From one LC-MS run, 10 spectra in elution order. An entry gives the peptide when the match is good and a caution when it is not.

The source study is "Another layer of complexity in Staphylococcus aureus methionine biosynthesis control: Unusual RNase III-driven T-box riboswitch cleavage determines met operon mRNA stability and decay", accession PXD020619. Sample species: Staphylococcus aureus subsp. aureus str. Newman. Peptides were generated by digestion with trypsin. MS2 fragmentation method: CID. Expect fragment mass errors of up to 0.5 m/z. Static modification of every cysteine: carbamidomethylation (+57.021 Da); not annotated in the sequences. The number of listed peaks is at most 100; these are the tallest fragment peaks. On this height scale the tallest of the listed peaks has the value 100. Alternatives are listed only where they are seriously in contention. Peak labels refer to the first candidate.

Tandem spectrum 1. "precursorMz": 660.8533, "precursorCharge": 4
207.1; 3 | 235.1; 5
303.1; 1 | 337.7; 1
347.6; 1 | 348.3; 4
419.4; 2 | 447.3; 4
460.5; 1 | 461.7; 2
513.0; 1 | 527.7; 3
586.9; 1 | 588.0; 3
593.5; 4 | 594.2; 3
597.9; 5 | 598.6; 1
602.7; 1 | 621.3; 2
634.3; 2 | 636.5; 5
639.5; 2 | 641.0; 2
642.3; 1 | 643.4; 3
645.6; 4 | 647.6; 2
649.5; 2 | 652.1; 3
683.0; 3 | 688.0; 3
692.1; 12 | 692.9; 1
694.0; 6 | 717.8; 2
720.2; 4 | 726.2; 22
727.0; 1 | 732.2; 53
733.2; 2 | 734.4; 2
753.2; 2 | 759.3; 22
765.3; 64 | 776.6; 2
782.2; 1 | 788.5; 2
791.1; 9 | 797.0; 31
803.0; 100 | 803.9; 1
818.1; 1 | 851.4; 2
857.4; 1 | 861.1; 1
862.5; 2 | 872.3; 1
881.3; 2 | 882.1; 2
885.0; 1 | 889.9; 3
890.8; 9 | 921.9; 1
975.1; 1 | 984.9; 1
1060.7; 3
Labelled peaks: 643.4 y12^2+, 692.1 y13^2+, 791.1 y15^2+, 732.2 y21^3+, 765.3 y22^3+, 803.0 y23^3+, 235.1 b2, 348.3 b3, 447.3 b4, 1060.7 b10, 726.2 y21-18^3+, 759.3 y22-18^3+, 797.0 y23-18^3+, 207.1 a2
Likeliest peptide: AYLVDTAKPTPTPTPKPSTPTTNNK
P(correct): 98%
Next best: -

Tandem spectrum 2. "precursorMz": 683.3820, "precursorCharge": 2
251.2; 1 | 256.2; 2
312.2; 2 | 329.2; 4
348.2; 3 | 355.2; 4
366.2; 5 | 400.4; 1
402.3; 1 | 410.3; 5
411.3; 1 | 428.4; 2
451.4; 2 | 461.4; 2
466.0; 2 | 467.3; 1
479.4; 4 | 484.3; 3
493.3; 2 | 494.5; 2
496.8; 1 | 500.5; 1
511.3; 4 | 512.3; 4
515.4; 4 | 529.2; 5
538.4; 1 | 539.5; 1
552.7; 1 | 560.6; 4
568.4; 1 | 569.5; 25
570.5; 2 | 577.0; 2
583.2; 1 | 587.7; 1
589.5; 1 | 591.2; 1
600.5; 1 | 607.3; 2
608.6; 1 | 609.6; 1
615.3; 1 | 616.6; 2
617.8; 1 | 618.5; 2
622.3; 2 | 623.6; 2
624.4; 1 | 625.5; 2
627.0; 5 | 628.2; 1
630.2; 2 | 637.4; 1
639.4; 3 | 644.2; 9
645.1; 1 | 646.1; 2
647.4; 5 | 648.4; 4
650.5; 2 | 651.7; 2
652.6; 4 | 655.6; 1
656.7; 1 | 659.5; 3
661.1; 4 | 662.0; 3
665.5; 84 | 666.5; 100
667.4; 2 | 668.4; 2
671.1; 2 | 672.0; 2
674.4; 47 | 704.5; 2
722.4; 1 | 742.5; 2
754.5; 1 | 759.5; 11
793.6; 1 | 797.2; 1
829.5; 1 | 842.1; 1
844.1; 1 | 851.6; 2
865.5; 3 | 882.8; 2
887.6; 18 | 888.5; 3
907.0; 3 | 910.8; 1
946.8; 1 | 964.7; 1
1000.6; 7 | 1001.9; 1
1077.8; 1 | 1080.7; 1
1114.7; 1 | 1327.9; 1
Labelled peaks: 515.4 y4, 759.5 y6, 887.6 y7, 1000.6 y8, 569.5 y9^2+, 627.0 y10^2+, 366.2 b3, 479.4 b4, 348.2 b3-18, 461.4 b4-18, 704.5 b6-18, 674.4 prec-18^2+, 888.5 y7 13C
Likeliest peptide: LDHLKDELLNR
P(correct): 99%
Next best: -

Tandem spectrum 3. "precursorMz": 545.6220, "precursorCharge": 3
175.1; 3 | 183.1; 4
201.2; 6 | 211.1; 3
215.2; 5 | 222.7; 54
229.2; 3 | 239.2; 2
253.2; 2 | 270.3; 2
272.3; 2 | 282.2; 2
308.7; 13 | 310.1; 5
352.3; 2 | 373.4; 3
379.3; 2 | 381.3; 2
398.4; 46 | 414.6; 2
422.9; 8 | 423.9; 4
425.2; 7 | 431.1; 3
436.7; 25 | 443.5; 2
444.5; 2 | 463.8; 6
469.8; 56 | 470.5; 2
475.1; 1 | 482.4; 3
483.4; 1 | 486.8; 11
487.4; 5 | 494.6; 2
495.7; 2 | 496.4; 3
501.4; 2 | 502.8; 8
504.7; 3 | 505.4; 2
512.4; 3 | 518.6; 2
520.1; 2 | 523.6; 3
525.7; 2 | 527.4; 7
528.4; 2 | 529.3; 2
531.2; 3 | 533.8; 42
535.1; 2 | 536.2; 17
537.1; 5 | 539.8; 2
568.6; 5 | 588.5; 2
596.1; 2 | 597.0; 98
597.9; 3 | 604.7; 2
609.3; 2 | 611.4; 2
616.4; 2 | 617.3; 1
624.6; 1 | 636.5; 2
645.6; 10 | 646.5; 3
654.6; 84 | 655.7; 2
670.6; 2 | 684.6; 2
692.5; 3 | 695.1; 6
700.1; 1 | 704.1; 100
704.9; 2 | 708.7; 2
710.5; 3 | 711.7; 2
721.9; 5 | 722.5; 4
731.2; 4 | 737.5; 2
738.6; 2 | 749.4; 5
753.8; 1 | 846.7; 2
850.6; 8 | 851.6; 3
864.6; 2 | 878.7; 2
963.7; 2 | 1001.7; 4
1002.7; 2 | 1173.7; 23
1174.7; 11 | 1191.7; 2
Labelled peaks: 175.1 y1, 222.7 y3^2+, 616.4 y5, 308.7 y5^2+, 422.9 y7^2+, 486.8 y8^2+, 597.0 y10^2+, 398.4 y10^3+, 654.6 y11^2+, 704.1 y12^2+, 469.8 y12^3+, 229.2 b2, 645.6 y11-18^2+, 211.1 b2-18, 425.2 b4-18, 1173.7 b11-18, 201.2 a2, 436.7 y11^3+ or b8-18^2+, 1174.7 b11-18 13C
Likeliest peptide: EVVDGYKVEGDLRR
P(correct): 99%
Next best: -

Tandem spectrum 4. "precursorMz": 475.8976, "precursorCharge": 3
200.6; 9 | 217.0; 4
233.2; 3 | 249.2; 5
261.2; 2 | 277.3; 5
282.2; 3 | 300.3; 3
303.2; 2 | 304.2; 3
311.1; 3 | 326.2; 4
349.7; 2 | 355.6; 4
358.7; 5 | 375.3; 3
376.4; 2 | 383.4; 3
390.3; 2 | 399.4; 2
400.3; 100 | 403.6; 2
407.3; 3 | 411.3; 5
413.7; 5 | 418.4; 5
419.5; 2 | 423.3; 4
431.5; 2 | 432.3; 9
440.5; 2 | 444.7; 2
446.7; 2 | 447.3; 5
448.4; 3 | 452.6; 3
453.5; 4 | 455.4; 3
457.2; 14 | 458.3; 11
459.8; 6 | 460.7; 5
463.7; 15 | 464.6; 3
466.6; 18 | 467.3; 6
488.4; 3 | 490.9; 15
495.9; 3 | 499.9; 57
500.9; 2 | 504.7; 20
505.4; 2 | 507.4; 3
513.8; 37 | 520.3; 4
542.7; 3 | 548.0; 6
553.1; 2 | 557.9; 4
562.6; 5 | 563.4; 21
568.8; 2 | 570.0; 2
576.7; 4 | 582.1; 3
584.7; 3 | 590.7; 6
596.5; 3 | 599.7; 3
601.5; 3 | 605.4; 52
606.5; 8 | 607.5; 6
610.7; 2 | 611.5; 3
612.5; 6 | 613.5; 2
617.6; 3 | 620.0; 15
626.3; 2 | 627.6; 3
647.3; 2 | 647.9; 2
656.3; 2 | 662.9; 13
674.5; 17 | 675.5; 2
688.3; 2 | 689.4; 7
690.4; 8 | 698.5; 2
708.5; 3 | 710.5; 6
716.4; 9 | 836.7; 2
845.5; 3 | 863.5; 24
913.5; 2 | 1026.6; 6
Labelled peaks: 303.2 y2, 400.3 y3, 200.6 y3^2+, 563.4 y4, 710.5 y5, 605.4 y9^2+, 662.9 y10^2+, 488.4 b4, 716.4 b6, 863.5 b7, 432.3 b7^2+, 1026.6 b8, 513.8 b8^2+, 304.2 a3
Likeliest peptide: TDDRIDFYPQR
P(correct): 99%
Next best: -

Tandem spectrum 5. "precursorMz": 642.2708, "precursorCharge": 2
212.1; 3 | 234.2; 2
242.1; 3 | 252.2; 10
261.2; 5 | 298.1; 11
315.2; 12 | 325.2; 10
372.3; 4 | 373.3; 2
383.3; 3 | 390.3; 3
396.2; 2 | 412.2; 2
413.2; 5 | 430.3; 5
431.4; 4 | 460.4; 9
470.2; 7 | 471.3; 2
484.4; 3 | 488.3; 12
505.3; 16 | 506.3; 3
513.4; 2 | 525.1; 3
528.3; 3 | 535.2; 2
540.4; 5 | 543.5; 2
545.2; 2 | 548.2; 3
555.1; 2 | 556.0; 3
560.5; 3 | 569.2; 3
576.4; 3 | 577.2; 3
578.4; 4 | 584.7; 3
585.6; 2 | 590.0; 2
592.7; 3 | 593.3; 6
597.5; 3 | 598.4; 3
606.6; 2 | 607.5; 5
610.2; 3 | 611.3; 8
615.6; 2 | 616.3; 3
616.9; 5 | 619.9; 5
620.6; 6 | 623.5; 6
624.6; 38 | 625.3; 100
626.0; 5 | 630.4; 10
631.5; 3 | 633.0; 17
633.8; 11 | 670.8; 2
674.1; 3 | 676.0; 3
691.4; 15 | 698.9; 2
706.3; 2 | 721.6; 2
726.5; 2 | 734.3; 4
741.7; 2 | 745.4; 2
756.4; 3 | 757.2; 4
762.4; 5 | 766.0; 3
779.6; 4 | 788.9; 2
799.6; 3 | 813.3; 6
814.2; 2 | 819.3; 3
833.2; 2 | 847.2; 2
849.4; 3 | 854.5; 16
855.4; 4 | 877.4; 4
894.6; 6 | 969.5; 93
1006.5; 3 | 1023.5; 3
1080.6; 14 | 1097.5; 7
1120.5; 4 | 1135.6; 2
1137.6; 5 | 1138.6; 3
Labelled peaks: 261.2 y2, 390.3 y3, 505.3 y4, 691.4 y5, 854.5 y6, 969.5 y7, 1097.5 y8, 315.2 b2, 430.3 b3, 593.3 b4, 1023.5 b7, 372.3 y3-18, 488.3 y4-17, 1080.6 y8-17, 298.1 b2-17, 412.2 b3-18, 413.2 b3-17, 576.4 b4-17, 762.4 b5-17, 877.4 b6-17, 1120.5 b8-17, 506.3 y4 13C, 855.4 y6 13C
Likeliest peptide: WQDYWDENK
P(correct): 99%
Next best: -

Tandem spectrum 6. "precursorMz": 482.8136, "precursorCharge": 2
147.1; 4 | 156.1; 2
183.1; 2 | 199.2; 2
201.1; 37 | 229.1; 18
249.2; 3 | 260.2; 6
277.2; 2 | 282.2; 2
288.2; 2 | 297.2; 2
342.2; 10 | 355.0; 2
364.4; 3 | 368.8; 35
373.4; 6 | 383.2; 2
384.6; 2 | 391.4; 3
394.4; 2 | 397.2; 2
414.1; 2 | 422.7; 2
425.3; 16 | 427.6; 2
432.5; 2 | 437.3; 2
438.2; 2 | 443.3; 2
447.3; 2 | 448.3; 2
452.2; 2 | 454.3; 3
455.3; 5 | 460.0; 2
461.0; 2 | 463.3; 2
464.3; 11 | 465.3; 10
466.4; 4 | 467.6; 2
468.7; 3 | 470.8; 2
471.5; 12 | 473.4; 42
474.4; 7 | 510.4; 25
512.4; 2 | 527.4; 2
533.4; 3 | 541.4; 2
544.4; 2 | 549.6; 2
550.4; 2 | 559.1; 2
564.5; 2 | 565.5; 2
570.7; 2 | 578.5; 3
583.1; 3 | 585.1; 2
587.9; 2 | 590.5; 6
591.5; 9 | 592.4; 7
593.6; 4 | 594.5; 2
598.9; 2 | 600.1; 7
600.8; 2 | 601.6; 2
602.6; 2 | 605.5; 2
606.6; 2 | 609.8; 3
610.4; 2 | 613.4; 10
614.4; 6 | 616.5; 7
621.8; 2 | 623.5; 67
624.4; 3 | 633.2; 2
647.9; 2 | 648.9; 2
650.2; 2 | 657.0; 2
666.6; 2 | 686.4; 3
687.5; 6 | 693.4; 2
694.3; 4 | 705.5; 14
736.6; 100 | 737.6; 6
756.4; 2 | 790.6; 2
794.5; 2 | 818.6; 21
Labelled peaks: 147.1 y1, 260.2 y2, 373.4 y3, 510.4 y4, 623.5 y5, 736.6 y6, 368.8 y6^2+, 425.3 y7^2+, 229.1 b2, 342.2 b3, 455.3 b4, 592.4 b5, 705.5 b6, 818.6 b7, 687.5 b6-18, 201.1 a2, 564.5 a5, 473.4 prec-18^2+, 624.4 y5 13C, 737.6 y6 13C
Likeliest peptide: DIILHLIK
P(correct): 99%
Next best: -

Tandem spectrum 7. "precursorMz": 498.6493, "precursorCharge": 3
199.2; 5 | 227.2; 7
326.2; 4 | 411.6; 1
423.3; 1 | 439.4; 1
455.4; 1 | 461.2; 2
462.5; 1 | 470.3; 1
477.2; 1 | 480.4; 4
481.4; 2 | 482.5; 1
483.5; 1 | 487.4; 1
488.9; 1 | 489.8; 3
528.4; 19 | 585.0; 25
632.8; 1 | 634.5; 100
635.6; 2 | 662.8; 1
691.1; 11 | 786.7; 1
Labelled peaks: 528.4 y10^2+, 585.0 y11^2+, 634.5 y12^2+, 691.1 y13^2+, 227.2 b2, 326.2 b3, 199.2 a2
Likeliest peptide: ILVLGVLPAKDIDK
P(correct): 90%
Next best: -

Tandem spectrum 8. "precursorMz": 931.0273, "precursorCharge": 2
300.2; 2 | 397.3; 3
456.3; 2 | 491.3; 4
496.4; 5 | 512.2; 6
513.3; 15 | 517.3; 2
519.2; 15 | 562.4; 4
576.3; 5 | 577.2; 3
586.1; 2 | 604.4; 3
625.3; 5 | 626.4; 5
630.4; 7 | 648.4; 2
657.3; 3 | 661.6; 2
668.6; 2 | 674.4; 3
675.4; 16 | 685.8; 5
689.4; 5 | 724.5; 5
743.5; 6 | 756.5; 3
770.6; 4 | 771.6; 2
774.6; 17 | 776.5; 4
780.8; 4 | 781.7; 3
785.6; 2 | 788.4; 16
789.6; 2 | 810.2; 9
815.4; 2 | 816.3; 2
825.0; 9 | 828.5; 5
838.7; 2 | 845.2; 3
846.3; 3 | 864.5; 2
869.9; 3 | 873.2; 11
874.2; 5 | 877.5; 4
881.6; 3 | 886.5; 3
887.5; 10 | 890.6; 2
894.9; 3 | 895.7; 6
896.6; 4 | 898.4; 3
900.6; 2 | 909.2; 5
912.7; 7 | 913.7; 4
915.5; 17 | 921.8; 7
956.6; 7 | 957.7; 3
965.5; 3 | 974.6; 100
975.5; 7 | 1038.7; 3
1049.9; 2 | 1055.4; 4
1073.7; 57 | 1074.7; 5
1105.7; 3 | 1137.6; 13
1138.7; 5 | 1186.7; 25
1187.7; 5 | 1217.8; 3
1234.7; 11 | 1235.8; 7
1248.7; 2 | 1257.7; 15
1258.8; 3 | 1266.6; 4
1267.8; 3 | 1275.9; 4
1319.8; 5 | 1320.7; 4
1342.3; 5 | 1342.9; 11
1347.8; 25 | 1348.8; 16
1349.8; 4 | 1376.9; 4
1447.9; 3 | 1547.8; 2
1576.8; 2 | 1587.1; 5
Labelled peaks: 519.2 y4, 648.4 y5, 776.5 y6, 877.5 y7, 974.6 y8, 1073.7 y9, 1186.7 y10, 1257.7 y11, 825.0 y14^2+, 491.3 b4, 604.4 b5, 675.4 b6, 788.4 b7, 887.5 b8, 1342.9 b12, 630.4 y5-18, 576.3 a5, 975.5 y8 13C, 1074.7 y9 13C, 1187.7 y10 13C, 1258.8 y11 13C
Likeliest peptide: VLYDLAIVPTKEPFQK
P(correct): 99%
Next best: -

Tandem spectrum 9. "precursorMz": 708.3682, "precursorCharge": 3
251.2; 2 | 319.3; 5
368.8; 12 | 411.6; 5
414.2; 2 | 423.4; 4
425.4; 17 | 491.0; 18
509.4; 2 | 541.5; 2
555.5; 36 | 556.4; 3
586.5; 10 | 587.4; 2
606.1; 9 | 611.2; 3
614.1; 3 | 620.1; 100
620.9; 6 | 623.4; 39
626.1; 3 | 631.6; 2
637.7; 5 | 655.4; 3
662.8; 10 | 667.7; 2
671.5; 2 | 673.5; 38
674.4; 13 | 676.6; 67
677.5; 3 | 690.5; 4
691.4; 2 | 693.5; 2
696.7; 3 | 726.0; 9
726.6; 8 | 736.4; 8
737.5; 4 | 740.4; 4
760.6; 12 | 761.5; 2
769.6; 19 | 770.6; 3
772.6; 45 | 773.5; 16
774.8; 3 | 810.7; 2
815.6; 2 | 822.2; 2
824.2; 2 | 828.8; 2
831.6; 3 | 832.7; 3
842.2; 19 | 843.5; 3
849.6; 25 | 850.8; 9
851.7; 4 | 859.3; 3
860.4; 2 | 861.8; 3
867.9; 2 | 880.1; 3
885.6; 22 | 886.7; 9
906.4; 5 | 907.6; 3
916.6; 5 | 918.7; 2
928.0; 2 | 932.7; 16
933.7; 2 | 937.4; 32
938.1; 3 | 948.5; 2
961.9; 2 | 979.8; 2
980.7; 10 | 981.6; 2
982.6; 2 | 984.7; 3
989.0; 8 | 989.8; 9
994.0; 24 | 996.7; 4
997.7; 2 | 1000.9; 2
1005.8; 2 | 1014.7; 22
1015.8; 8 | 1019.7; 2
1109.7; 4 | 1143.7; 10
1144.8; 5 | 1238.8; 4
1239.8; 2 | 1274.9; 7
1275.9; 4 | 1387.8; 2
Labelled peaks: 423.4 y3, 586.5 y4, 673.5 y5, 772.6 y6, 885.6 y7, 1014.7 y8, 1143.7 y9, 1387.8 y11, 937.4 y15^2+, 994.0 y16^2+, 662.8 y16^3+, 251.2 b2, 319.3 b5^2+, 736.4 b6, 368.8 b6^2+, 849.6 b7, 425.4 b7^2+, 980.7 b8, 491.0 b8^2+, 1109.7 b9, 555.5 b9^2+, 1238.8 b10, 620.1 b10^2+, 676.6 b11^2+, 726.0 b12^2+, 769.6 b13^2+, 932.7 b15^2+, 989.0 b16^2+, 655.4 y5-18, 996.7 y8-18, 831.6 b7-18, 760.6 b13-18^2+, 842.2 b14-18^2+, 587.4 y4 13C, 674.4 y5 13C, 737.5 b6 13C, 773.5 y6 13C, 850.8 b7 13C, 886.7 y7 13C, 981.6 b8 13C, 997.7 y8-18 13C, 1015.8 y8 13C, 1144.8 y9 13C, 1239.8 b10 13C
Likeliest peptide: HIDRDVIMEELVSYYLK
P(correct): 99%
Next best: -

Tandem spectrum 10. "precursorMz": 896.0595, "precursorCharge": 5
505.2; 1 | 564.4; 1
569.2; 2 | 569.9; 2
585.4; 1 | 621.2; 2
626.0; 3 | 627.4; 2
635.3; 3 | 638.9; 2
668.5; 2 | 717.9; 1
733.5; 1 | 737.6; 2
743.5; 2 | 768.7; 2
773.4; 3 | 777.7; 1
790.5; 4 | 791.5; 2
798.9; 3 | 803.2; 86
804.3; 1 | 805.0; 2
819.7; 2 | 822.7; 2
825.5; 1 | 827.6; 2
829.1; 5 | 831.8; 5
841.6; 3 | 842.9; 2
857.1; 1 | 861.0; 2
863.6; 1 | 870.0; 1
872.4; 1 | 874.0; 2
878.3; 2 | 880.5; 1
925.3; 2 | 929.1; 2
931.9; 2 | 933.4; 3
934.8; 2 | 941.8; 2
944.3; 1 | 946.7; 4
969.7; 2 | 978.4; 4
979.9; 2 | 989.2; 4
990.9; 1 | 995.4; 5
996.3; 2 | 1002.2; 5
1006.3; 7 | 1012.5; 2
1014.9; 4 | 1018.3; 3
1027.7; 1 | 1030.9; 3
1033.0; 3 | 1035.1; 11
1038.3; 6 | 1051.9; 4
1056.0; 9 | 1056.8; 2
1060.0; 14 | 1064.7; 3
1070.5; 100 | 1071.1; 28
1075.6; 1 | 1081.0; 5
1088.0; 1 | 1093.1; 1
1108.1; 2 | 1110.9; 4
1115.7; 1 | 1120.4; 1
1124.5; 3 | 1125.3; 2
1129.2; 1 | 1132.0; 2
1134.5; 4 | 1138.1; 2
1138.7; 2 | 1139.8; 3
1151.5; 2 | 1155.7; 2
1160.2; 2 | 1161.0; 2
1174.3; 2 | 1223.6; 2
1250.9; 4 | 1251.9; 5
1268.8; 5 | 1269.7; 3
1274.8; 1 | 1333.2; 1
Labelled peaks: 790.5 y7, 946.7 y9, 1070.5 y30^3+, 1155.7 b9, 1268.8 b10, 1250.9 b10-18, 1060.0 y20-17^2+ or y10, 791.5 y7 13C, 1269.7 b10 13C
Likeliest peptide: QLVDIERDWIPEGEGQSLYIRPFVFATEGALGVGASHQYK
P(correct): 45%
Next best: QLVDLERDWIPEGEGQSLYIRPFVFATEGALGVGASHQYK, probability 45%
Leucine and isoleucine cannot be told apart here.